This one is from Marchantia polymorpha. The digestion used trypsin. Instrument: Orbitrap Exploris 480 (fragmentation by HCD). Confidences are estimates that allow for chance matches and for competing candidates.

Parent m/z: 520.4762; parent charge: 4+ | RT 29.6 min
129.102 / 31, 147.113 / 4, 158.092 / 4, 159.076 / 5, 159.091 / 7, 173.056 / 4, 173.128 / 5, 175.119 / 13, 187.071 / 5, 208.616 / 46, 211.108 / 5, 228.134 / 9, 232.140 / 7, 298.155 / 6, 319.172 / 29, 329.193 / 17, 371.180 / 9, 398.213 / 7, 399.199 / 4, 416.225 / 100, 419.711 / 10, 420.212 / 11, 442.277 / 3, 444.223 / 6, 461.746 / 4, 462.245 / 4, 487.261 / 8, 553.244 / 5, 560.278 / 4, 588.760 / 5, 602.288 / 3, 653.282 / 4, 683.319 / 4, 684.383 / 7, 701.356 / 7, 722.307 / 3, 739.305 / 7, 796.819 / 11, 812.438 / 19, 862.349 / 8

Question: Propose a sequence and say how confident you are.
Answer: KWESTDDKDAEGDDAPSGR, probability 0.99

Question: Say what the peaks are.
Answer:
416.225  y4
208.616  y4^2+
319.172  y3
175.119  y1
796.819  b14^2+
487.261  y5
862.349  b7
739.305  b13^2+
398.213  y4-H2O
232.140  y2
159.091  imm W
298.155  b2-NH3
444.223  b3
187.071  int DA
553.244  b9^2+
588.760  b10^2+
159.076  int DA-CO
173.056  int GD
158.092  b2^2+
399.199  y4-NH3
653.282  b11^2+
602.288  y6

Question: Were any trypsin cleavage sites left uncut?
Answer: 2, located after K1 and K8.

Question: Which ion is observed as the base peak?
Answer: For m/z 416.225, the assignment is y4: the last 4 residues (PSGR), charge 1+.